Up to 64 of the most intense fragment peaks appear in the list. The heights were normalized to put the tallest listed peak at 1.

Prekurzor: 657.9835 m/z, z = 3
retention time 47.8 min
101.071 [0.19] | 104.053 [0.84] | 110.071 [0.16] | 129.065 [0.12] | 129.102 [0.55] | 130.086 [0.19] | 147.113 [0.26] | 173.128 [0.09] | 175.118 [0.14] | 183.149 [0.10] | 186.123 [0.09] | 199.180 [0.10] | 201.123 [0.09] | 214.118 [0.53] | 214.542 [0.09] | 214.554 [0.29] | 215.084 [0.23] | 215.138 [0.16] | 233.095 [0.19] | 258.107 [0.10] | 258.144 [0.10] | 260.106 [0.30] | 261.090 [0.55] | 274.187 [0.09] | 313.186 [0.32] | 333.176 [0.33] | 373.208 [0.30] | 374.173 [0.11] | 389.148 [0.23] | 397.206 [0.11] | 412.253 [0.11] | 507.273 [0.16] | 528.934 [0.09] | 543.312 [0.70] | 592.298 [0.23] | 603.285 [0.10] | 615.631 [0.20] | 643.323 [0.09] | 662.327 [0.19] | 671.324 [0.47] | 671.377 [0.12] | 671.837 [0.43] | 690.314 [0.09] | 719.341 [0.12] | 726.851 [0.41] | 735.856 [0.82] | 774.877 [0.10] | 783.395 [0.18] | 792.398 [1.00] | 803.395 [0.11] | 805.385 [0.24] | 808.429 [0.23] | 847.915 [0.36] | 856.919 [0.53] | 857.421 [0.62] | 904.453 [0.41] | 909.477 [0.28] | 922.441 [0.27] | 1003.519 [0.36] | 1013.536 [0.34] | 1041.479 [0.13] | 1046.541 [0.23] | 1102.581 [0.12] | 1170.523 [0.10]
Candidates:
- GAMELEGTHHTHGAPLGEK, probability 99%
Molecular formula: C83H130N26O28S
Theoretical neutral mass: 1970.9269 Da
Precursor error: +0.9 ppm
Explained intensity: 62%
Bond coverage: 12 of 18
Precursor neutral mass: 1970.929 Da
Residues whose order the peaks leave open: G1-A2, E6-T8, G13-A14, P15-L16, G17-E18
Marked peaks: {"a(2)": 101.071, "immonium M": 104.053, "immonium H": 110.071, "b(2)": 129.065, "y(1)-H2O": 129.102, "y(1)-NH3": 130.086, "y(1)": 147.113, "ME-CO internal": 233.095, "y(2)-H2O": 258.144, "b(3)": 260.106, "ME internal": 261.090, "y(3)": 333.176, "MEL internal": 374.173, "b(4)": 389.148, "PLGE internal": 397.206, "y(5)": 543.312, "y(11)++": 592.298, "y(13)-H2O++": 662.327, "y(7)": 671.377, "y(14)-H2O++": 726.851, "y(14)++": 735.856, "y(15)-H2O++": 783.395, "y(15)++": 792.398, "y(8)": 808.429, "y(16)-H2O++": 847.915, "y(16)++": 856.919, "y(16)++ isotope": 857.421, "y(9)": 909.477, "y(17)++": 922.441, "y(10)": 1046.541}

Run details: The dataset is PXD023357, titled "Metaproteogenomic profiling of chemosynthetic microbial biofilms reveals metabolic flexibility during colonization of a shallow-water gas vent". Sample conditions: organism: microbial mat metagenome (Epsilon- and Gammaproteobacteria); material: filamentous microbial biofilm; setting: shallow-water marine gas vent, about 3 m depth; extract: total protein, Laemmli buffer and urea, in-gel trypsin digest; method: label-free nanoLC-MS/MS, C18, Q Exactive HF, data-dependent acquisition. Digest: trypsin.